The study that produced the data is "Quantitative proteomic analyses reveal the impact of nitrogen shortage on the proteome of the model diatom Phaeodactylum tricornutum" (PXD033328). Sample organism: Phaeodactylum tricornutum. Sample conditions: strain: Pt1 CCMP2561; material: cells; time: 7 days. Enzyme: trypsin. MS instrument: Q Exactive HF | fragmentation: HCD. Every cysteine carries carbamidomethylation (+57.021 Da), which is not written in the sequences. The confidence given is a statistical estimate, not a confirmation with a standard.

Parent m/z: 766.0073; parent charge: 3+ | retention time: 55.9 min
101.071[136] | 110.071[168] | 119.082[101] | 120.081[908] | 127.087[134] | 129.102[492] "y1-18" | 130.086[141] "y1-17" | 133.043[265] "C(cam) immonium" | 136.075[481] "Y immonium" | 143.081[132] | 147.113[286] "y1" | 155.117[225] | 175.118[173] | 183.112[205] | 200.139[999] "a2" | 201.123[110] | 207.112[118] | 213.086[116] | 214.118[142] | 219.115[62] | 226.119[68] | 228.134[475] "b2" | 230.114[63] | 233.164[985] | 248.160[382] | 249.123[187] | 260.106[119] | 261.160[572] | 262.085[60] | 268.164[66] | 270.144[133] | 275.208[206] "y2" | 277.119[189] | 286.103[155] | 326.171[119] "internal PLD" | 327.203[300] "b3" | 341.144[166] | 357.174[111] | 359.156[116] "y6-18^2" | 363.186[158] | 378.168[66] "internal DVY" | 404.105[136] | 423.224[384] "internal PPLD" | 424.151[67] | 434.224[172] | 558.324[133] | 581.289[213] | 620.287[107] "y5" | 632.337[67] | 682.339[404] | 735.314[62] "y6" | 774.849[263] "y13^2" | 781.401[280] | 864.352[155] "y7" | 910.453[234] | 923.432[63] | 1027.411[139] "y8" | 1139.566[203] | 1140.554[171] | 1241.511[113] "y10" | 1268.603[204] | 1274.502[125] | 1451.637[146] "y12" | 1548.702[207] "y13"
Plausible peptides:
1) NLVCTCPPLDVYEDDDDKK	99%
Chemical formula: C96H150N24O37S2
Monoisotopic mass: 2295.0035 Da
Precursor mass error: -1.5 ppm
Share of listed intensity explained: 39%
Bond coverage: 11 of 18
Organism: Phaeodactylum tricornutum
Measured neutral mass: 2295.000 Da
Likely co-fragmented peptide: IFETQEVTFADTK/2 at m/z 764.88, with 248.160 is y2, 261.160 is b2, 363.186 is y3, 434.224 is y4, 581.289 is y5, 682.339 is y6, 910.453 is y8, 1268.603 is y11